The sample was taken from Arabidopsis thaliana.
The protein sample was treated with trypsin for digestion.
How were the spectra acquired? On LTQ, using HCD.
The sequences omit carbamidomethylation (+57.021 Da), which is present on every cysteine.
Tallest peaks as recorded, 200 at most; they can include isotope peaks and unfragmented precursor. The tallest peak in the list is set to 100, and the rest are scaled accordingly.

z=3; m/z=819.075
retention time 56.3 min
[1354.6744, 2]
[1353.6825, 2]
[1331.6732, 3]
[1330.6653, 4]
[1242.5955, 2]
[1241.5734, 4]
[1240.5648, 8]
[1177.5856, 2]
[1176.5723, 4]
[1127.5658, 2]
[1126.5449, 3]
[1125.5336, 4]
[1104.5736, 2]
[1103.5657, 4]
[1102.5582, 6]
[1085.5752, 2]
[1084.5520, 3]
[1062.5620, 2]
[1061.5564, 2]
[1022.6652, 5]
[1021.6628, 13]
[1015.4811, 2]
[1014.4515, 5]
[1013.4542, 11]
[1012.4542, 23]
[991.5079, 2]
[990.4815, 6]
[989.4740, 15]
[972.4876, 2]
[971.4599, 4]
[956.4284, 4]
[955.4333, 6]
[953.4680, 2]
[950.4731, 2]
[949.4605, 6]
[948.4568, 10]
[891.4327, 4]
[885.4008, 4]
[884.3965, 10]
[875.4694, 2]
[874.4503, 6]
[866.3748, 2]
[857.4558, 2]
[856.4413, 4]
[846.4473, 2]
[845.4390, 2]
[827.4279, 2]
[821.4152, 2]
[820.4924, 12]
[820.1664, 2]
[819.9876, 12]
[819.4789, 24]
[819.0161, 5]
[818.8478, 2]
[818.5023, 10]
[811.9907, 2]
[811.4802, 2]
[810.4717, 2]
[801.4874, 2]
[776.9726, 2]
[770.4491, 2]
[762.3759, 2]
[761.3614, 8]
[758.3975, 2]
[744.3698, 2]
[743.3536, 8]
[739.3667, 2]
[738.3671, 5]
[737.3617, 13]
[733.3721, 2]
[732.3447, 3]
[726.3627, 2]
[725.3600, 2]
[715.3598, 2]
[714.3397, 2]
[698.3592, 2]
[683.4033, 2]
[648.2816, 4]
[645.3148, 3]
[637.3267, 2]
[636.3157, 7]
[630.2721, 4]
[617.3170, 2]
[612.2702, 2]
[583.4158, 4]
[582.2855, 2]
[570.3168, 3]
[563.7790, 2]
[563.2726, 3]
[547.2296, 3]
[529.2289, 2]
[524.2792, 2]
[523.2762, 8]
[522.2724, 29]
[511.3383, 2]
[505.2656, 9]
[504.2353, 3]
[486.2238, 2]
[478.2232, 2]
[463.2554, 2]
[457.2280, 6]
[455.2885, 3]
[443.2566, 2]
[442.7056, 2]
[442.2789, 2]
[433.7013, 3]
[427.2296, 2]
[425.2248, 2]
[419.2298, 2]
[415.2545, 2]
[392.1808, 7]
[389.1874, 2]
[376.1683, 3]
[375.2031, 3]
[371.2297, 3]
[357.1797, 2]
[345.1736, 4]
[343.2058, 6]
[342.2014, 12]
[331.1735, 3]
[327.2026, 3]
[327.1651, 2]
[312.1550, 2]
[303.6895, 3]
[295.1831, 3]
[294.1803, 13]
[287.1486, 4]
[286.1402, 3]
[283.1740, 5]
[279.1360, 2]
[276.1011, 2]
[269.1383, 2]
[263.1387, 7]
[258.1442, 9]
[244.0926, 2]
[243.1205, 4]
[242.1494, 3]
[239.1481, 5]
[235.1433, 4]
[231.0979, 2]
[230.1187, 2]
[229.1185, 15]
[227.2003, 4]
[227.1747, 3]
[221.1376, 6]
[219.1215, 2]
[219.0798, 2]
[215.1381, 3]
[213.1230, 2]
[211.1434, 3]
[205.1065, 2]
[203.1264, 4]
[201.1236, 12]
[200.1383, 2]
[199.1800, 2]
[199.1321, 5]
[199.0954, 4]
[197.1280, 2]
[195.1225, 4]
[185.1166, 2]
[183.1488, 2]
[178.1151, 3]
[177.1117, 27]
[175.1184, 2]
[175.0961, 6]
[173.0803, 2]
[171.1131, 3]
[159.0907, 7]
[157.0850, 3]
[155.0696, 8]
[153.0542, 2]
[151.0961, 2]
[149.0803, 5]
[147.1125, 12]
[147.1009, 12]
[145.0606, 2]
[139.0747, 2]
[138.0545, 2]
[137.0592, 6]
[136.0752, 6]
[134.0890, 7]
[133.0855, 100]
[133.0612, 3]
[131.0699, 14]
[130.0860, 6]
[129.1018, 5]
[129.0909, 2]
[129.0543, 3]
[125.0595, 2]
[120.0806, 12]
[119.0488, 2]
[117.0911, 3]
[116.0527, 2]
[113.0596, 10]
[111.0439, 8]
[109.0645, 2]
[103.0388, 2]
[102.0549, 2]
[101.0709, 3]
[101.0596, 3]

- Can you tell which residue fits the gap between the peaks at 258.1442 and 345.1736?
  Gap 87.0294: serine (S), residue mass 87.0320.

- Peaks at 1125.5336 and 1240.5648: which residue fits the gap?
  The gap comes to 115.0312. The residue that fits is aspartate (D), residue mass 115.0269.

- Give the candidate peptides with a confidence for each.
  1. SGLSSDTLLDILDLGAM(+15.99)TNPMFK - 0.99

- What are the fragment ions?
  imm. F = 120.0806, y1-H2O = 129.1018, y1-NH3 = 130.0860, b2 = 145.0606, y1 = 147.1125, LGA internal = 242.1494, b3 = 258.1442, GAM(+15.99) internal = 276.1011, DLG internal = 286.1402, y2 = 294.1803, y2 13C = 295.1831, b4-H2O = 327.1651, LLD internal = 342.2014, b4 = 345.1736, PMF internal = 376.1683, y3 = 425.2248, y7-H2O++ = 433.7013, y7++ = 442.7056, DILD internal = 457.2280, y8++ = 478.2232, y4 = 522.2724, y4 13C = 523.2762, y4 13C2 = 524.2792, b6 = 547.2296, y10++ = 563.2726, y10++ 13C = 563.7790, y11-NH3++ = 612.2702, b7-H2O = 630.2721, y5 = 636.3157, b7 = 648.2816, y13-NH3++ = 725.3600, a8 = 733.3721, y6 = 737.3617, y6 13C = 738.3671, y6 13C2 = 739.3667, b8-H2O = 743.3536, b8 = 761.3614, a9 = 846.4473, b9-H2O = 856.4413, b9 = 874.4503, y7 = 884.3965, y7 13C = 885.4008, y8-CH4SO = 891.4327, y9-CH4SO = 948.4568, y9-CH4SO 13C = 949.4605, y8 = 955.4333, y8 13C = 956.4284, b10-H2O = 971.4599, b10 = 989.4740, b10 13C = 990.4815, y9 = 1012.4542, y9 13C = 1013.4542, y9 13C2 = 1014.4515, b11-H2O = 1084.5520, b11 = 1102.5582, b11 13C = 1103.5657, b11 13C2 = 1104.5736, y10 = 1125.5336, y10 13C = 1126.5449, y11-CH4SO = 1176.5723, y11-CH4SO 13C = 1177.5856, y11 = 1240.5648, y11 13C = 1241.5734, b13 = 1330.6653, b13 13C = 1331.6732

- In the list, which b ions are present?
  b2, b3, b4, b6, b7, b8, b9, b10, b11 and b13.

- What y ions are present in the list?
  y1, y2, y3, y4, y5, y6, y7, y8, y9, y10 and y11.

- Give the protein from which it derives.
  Glyoxylate/succinic semialdehyde reductase 1 (GLYR1, Q9LSV0), residues 194 to 216 (shared; other genes: 1).